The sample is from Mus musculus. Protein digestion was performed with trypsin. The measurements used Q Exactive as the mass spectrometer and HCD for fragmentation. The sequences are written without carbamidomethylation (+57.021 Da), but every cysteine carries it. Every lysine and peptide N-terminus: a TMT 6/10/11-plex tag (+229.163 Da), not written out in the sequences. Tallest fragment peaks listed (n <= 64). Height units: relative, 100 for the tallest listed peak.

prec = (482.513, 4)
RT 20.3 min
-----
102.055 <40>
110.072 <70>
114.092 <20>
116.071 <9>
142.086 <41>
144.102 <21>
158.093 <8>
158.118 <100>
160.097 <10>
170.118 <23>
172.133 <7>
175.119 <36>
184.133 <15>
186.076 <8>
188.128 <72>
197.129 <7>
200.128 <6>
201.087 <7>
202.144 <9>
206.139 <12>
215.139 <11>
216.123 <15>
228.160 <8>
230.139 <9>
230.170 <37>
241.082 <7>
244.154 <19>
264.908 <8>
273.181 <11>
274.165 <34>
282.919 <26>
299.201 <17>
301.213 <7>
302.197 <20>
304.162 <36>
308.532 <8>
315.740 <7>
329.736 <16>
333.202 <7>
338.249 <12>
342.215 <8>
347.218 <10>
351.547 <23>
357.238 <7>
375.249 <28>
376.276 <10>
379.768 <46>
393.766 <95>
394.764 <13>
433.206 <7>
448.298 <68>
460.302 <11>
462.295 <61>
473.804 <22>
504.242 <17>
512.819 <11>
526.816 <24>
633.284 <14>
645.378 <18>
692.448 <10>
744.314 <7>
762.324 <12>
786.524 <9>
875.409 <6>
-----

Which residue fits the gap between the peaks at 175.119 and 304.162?
The interval measures 129.043 and matches glutamate (E), residue mass 129.043.

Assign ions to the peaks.
175.119 [y1 +R]; 304.162 [y2 +E]; 433.206 [y3 +E]; 504.242 [y4 +A]; 633.284 [y5 +E]; 762.324 [y6 +E]; 875.409 [y7 +L]; 329.736 [b2^2 +KA]; 786.524 [b3 +Q]; 393.766 [b3^2]; 462.295 [b4^2 +H]; 308.532 [b4^3]; 526.816 [b5^2 +E]; 351.547 [b5^3]; 158.093 [y1-NH3]; 744.314 [y6-H2O]; 102.055 [immonium E]; 110.072 [immonium H]; 230.170 [tag ion]

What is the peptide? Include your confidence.
KAQHELEEAEER
P(correct): 99%

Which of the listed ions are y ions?
y1, y2, y3, y4, y5, y6 and y7.

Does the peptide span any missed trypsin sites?
Yes; the enzyme missed 1, after K1.

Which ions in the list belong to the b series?
b2, b3, b4 and b5.

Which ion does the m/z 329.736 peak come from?
The ion observed at m/z 329.736 is b2^2. It represents the first 2 residues (KA), charge 2+.